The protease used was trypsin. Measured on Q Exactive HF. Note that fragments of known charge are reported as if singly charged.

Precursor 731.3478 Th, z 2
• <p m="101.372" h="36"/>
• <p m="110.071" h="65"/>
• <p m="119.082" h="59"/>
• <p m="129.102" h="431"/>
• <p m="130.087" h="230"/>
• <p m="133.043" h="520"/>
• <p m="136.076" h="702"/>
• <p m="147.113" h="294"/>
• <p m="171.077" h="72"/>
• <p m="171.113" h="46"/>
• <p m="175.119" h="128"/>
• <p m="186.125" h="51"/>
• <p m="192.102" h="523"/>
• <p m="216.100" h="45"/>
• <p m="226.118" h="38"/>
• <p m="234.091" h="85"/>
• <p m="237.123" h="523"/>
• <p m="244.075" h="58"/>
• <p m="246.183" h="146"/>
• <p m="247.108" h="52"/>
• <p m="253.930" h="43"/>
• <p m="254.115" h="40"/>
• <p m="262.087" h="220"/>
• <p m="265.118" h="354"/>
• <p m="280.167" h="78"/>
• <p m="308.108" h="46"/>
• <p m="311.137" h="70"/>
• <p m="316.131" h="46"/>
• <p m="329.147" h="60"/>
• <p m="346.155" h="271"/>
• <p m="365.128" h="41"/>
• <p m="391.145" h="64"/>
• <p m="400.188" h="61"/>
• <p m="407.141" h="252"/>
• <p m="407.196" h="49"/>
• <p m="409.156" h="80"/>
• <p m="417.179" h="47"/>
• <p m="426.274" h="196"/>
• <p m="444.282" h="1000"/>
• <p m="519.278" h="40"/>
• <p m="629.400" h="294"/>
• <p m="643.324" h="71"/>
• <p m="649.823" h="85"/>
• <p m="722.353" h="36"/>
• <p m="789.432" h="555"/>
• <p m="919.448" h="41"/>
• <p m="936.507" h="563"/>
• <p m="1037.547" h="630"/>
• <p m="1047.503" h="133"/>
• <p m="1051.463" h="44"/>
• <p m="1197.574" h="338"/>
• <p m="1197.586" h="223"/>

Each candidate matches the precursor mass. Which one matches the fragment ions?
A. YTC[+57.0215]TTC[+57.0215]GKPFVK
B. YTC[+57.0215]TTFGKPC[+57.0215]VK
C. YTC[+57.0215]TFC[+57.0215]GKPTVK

C
How many b and y ions does each candidate match? 8 for A, 8 for B and 11 for C.

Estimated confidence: secure
Ion assignments: y1-H2O at 129.102 | y1-NH3 at 130.087 | C(cam) immonium at 133.043 | Y immonium at 136.076 | y1 at 147.113 | int. GK at 186.125 | int. TC[+57.0215]-CO at 234.091 | a2 at 237.123 | int. TC[+57.0215]-H2O at 244.075 | y2 at 246.183 | b2-H2O at 247.108 | int. TC[+57.0215] at 262.087 | b2 at 265.118 | int. FC[+57.0215] at 308.108 | int. C[+57.0215]GK at 346.155 | int. FC[+57.0215]G at 365.128 | int. C[+57.0215]TF-H2O at 391.145 | b3-H2O at 407.141 | int. C[+57.0215]TF at 409.156 | y4-H2O at 426.274 | y4 at 444.282 | y9^2 at 519.278 | y6 at 629.400 | y11^2 at 649.823 | precursor-H2O^2 at 722.353 | y7 at 789.432 | y8 at 936.507 | y9 at 1037.547 | y10 at 1197.574